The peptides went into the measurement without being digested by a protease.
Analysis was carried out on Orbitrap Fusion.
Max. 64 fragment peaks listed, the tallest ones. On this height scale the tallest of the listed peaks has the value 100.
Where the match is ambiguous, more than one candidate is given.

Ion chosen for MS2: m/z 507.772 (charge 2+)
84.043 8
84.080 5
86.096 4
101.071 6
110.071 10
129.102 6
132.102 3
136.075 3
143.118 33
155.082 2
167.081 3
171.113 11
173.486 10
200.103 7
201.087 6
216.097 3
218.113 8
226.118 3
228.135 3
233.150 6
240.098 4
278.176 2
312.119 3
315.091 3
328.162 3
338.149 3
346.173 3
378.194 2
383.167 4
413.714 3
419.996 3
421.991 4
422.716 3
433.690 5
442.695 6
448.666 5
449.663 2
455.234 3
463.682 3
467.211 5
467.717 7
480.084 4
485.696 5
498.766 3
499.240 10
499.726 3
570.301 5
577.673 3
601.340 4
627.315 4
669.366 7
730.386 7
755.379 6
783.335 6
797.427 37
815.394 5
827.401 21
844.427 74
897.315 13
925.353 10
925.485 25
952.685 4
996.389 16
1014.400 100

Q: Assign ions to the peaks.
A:
* 84.043 = imm. E-H2O
* 101.071 = imm. Q
* 143.118 = a2
* 171.113 = b2
* 200.103 = y2-H2O
* 201.087 = y2-NH3
* 218.113 = y2
* 228.135 = int VQ
* 328.162 = y3-H2O
* 346.173 = y3
* 413.714 = y7-H2O++
* 422.716 = y7++
* 498.766 = p-H2O++
* 570.301 = b5
* 601.340 = y5
* 669.366 = b6
* 730.386 = y6
* 797.427 = b7
* 827.401 = y7-NH3
* 844.427 = y7
* 925.485 = b8

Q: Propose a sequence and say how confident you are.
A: AVNERVQQA, probability 99%

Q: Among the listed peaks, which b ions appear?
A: b2, b5, b6, b7 and b8.

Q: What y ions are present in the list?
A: y2, y3, y5, y6 and y7.

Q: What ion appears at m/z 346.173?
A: The peak at m/z 346.173 is the ion y3, which here means the last 3 residues (QQA), charge 1+.